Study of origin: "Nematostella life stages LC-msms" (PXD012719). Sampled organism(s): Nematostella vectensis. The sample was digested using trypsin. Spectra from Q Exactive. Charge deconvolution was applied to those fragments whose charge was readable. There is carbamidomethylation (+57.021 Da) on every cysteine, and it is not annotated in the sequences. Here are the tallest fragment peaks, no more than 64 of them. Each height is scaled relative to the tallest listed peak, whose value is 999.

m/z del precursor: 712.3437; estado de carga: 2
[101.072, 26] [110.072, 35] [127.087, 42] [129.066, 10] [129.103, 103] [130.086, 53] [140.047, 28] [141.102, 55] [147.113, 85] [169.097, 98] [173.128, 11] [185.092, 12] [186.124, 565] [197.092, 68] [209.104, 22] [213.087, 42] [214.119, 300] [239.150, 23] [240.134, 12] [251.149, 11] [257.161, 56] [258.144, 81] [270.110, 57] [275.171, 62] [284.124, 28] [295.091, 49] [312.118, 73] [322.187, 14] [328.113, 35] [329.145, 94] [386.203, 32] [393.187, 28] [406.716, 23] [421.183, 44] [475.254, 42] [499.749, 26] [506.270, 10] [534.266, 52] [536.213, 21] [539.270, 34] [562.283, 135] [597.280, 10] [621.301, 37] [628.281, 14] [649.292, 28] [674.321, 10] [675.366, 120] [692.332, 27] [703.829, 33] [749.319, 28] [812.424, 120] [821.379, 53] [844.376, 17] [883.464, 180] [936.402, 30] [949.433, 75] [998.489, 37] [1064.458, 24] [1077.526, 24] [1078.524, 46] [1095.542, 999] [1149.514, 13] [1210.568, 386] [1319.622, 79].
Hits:
1. NVDPDAHLSAEQK | 0.99
Elemental formula: C59H94N18O23; Calculated monoisotopic mass: 1422.6739 Da; Explained intensity: 85%; Protein match: Failed axon connections homolog (NEMVEDRAFT_v1g98829, A7RZI7); Location: 73-85; Protein's organism: Nematostella vectensis; Neutral mass: 1422.673 Da; Residues the ladder does not order: N1-V2, A10-E11
Ions assigned:
147.113,y1
275.171,y2
475.254,y4
562.283,y5
675.366,y6
812.424,y7
406.716,y7²⁺
883.464,y8
998.489,y9
499.749,y9²⁺
1095.542,y10
1210.568,y11
214.119,b2
329.145,b3
749.319,b7
949.433,b9
1149.514,b11
129.103,y1-H2O
130.086,y1-NH3
257.161,y2-H2O
258.144,y2-NH3
386.203,y3-H2O
1077.526,y10-H2O
1078.524,y10-NH3
539.270,y10-H2O²⁺
597.280,y11-NH3²⁺
197.092,b2-NH3
312.118,b3-NH3
186.124,a2
703.829,p-NH3²⁺
185.092,DP-CO internal
209.104,AH internal
213.087,DP internal
251.149,HL internal
284.124,PDA internal
322.187,AHL internal
328.113,DPD internal
421.183,PDAH internal
534.266,PDAHL internal
621.301,PDAHLS internal
101.072,immonium Q
110.072,immonium H